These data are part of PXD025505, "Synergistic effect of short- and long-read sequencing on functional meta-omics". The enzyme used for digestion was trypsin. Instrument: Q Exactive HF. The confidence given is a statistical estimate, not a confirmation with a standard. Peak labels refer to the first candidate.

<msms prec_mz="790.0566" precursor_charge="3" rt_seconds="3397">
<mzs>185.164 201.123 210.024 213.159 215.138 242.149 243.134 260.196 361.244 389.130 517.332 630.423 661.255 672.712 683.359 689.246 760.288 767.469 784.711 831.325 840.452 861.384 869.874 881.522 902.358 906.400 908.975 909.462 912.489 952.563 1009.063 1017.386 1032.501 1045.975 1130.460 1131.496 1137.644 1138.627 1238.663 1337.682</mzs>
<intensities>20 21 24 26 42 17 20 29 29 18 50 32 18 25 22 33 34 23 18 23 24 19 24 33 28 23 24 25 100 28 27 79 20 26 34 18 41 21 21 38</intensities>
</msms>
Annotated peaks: 260.196 y2+, 361.244 y3+, 517.332 y5+, 630.423 y6+, 767.469 y7+, 881.522 y8+, 952.563 y9+, 1137.644 y11+, 1238.663 y12+, 840.452 y17++, 908.975 y18++, 389.130 b4+, 689.246 b6+, 760.288 b7+, 831.325 b8+, 902.358 b9+, 1017.386 b10+, 1130.460 b11+, 869.874 b17++, 1045.975 b21-H2O++, 661.255 a6+, 201.123 VT internal, 215.138 LT internal
Proposed peptide: DGTDYHAAADLTGQANHIGVTIK (almost certain)
Modifications: none; Explained intensity: 61%; Cleavages seen: 16 of 22; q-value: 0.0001; Neutral mass: 2367.148 Da; Residues the ladder does not order: D1-D4, G13-Q14, G19-V20, I22-K23